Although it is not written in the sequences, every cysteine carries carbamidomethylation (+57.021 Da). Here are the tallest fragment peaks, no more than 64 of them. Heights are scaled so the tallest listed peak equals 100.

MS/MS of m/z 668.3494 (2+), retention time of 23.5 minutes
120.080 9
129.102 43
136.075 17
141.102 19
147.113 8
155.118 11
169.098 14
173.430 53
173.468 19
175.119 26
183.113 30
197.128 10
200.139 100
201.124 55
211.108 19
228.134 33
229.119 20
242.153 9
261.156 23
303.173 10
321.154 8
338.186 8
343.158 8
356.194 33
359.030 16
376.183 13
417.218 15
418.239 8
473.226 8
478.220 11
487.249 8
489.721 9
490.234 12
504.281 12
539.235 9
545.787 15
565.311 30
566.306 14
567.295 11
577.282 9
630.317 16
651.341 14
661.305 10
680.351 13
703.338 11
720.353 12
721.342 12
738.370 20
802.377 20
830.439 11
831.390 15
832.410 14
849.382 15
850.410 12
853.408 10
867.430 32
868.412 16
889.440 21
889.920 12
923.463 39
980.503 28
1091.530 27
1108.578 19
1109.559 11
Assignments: 147.113 [y1 +K], 261.156 [y2 +N], 376.183 [y3 +D], 504.281 [y4 +K], 651.341 [y5 +F], 738.370 [y6 +S], 867.430 [y7 +E], 980.503 [y8 +I], 1108.578 [y9 +Q], 228.134 [b2 +NI], 356.194 [b3 +Q], 832.410 [b7], 129.102 [y1-H2O], 487.249 [y4-NH3], 721.342 [y6-NH3], 850.410 [y7-NH3], 1091.530 [y9-NH3], 545.787 [y9-H2O++], 211.108 [b2-NH3], 338.186 [b3-H2O], 200.139 [a2], 120.080 [Imm-F]
Shortlist:
* NIQIESFKDNK (secure, 99%)
Modifications: none | Chemical formula: C58H94N16O20 | Theoretical neutral mass: 1334.6830 Da | Error: +0.9 ppm | Bonds covered: 9 of 10 | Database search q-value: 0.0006 | From protein: Methyltransferase domain-containing protein (HMPREF0397_1389, D5RDV4) | Protein's organism: Fusobacterium nucleatum | Order not shown by the fragments: N1-I2

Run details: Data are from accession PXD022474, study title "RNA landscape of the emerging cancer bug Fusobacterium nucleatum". The analysed material came from Fusobacterium nucleatum subsp. nucleatum ATCC 23726. The enzyme used for digestion was trypsin. How were the spectra acquired? On Orbitrap Fusion, using HCD.